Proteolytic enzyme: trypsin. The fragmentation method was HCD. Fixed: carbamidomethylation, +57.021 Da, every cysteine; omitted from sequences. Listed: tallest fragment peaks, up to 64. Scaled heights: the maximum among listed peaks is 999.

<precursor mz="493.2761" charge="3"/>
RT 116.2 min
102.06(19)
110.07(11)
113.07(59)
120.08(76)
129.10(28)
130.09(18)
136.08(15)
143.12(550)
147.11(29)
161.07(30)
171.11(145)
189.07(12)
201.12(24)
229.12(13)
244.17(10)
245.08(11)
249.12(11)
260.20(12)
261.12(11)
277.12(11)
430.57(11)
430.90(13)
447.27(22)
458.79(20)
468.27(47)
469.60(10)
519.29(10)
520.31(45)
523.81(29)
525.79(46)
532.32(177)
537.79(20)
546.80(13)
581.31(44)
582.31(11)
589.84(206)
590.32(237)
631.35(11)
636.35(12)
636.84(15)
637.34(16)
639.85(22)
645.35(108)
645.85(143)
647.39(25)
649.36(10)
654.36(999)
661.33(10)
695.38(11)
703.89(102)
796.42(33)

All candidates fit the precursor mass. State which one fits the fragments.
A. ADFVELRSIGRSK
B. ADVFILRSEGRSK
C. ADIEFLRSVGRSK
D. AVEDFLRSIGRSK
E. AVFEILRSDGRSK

The answer is D. Counting the matched b and y ions gives 5 for A, 3 for B, 4 for C, 9 for D and 5 for E.

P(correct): 0.99
Labelled peaks: imm E at 102.06, imm F at 120.08, y1-18 at 129.10, y1-17 at 130.09, a2 at 143.12, y1 at 147.11, b2 at 171.11, internal-SI at 201.12, internal-VE at 229.12, internal-ED at 245.08, y4 at 447.27, y8^2 at 458.79, y12^3 at 469.60, y9-17^2 at 523.81, y9^2 at 532.32, y10^2 at 589.84, y11-18^2 at 645.35, y11-17^2 at 645.85, y6 at 647.39, y11^2 at 654.36, y12-17^2 at 695.38, y12^2 at 703.89